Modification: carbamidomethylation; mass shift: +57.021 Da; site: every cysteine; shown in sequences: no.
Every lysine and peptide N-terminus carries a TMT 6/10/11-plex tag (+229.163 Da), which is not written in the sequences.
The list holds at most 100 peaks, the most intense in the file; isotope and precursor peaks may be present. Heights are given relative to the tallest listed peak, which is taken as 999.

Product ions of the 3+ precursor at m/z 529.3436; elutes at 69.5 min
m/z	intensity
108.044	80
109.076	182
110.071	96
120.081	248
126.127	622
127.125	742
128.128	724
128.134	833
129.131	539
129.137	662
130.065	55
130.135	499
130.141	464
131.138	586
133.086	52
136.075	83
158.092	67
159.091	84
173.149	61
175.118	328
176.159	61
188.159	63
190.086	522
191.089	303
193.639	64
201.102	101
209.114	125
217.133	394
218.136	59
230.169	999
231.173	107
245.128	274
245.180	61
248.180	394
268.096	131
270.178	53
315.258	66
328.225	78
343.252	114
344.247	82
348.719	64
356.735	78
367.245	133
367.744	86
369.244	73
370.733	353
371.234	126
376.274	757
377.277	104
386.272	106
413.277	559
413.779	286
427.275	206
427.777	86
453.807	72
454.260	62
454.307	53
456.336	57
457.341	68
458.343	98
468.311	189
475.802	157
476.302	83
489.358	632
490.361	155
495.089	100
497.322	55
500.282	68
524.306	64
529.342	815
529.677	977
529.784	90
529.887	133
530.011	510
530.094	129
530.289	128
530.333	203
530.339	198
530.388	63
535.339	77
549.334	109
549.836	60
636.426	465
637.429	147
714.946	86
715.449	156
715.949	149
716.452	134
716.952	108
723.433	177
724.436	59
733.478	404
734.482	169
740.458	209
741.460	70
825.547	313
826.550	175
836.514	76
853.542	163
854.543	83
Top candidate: RVPTGLPFIK [high]
Modifications: only the fixed ones; Formula: C70[13C]8H130N16[15N]2O16; Calculated mass: 1585.0121 Da; Error: -2.0 ppm; Cleavages seen: 6 of 9; Protein's organism: Mus musculus; Stretches of unproven order: V2-G5
Annotated peaks: 120.081 (immonium F); 126.127 (reporter); 127.125 (reporter); 128.128 (reporter); 128.134 (reporter); 129.131 (reporter); 129.137 (reporter); 130.135 (reporter); 130.141 (reporter); 131.138 (reporter); 193.639 (b1^2+); 230.169 (whole tag); 231.173 (whole tag iso1); 245.180 (y2^2+); 367.245 (y4^2+); 367.744 (y4^2+ iso1); 370.733 (b5^2+); 371.234 (b5^2+ iso1); 376.274 (y1); 377.277 (y1 iso1); 386.272 (b1); 427.275 (b6^2+); 427.777 (b6^2+ iso1); 457.341 (a2); 468.311 (b2-NH3); 475.802 (b7^2+); 476.302 (b7^2+ iso1); 489.358 (y2); 490.361 (y2 iso1); 529.342 (precursor^3+); 529.677 (precursor^3+ iso1); 530.011 (precursor^3+ iso2); 549.334 (b8^2+); 549.836 (b8^2+ iso1); 636.426 (y3); 637.429 (y3 iso1); 723.433 (b5-NH3); 724.436 (b5-NH3 iso1); 733.478 (y4); 734.482 (y4 iso1); 740.458 (b5); 741.460 (b5 iso1); 825.547 (a6); 826.550 (a6 iso1); 836.514 (b6-NH3); 853.542 (b6); 854.543 (b6 iso1)

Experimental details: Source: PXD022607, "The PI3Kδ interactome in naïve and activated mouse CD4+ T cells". The sample comes from Mus musculus. Recorded for this sample: material: CD4+ T cell blasts; extract: streptavidin affinity purification; mixed: p110δ-AviTag vs control pull-down, unstimulated vs TCR-stimulated. Digestion was done with trypsin. Mass spectrometer Q Exactive Plus, fragmentation HCD.